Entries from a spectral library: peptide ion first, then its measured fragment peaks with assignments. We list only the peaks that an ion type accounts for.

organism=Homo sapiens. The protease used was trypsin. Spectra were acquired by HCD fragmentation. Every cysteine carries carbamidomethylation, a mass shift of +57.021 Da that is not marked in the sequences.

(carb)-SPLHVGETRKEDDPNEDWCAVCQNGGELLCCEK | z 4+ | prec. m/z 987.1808
289.096 9 CQ internal
403.139 6 CQN internal
436.185 41 y3
478.241 15 b4
577.308 16 b5
596.218 100 y4
709.301 57 y5
725.799 6 y12-NH3++
726.298 7 y12-NH3++ isotope
734.305 6 y12++
745.357 7 b7-H2O
754.358 18 b13++
822.382 54 y6
951.433 21 y7
973.425 6 b17-NH3++
981.952 16 b17++
1008.450 34 y8
1065.472 88 y9
1162.495 7 y10-NH3
1163.489 8 y10-NH3 isotope
1179.516 63 y10
1240.053 22 b21++
1307.574 22 y11
1450.568 29 y12-NH3
1467.612 65 y12
1507.718 12 b13
1566.669 7 y13
1637.721 6 y14
Posterior probability: 99%